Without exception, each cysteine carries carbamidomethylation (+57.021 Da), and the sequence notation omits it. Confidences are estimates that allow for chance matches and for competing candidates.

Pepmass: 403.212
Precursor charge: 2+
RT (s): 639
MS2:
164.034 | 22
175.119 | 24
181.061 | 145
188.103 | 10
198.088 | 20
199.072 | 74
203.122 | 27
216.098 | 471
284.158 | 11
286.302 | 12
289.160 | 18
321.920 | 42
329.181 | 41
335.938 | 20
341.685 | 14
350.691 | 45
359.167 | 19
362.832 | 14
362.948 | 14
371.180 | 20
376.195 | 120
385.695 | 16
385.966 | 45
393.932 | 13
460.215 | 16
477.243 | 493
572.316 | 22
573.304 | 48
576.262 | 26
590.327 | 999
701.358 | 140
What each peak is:
  175.119 y1
  188.103 a2
  198.088 b2-H2O
  199.072 b2-NH3
  216.098 b2
  289.160 y2
  329.181 b3
  350.691 y6-H2O++
  359.167 y3-NH3
  376.195 y3
  460.215 y4-NH3
  477.243 y4
  572.316 y5-H2O
  573.304 y5-NH3
  590.327 y5
  701.358 y6-NH3
Sequence: SQLTSNR, near certain, 99%
Theoretical neutral mass: 804.4090 Da | Matched intensity: 85% | Species: Homo sapiens | Precursor neutral mass: 804.409 Da | Order taken from the database: S1-Q2

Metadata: Organism: Homo sapiens. Protein digestion was performed with trypsin. Frag. method: HCD.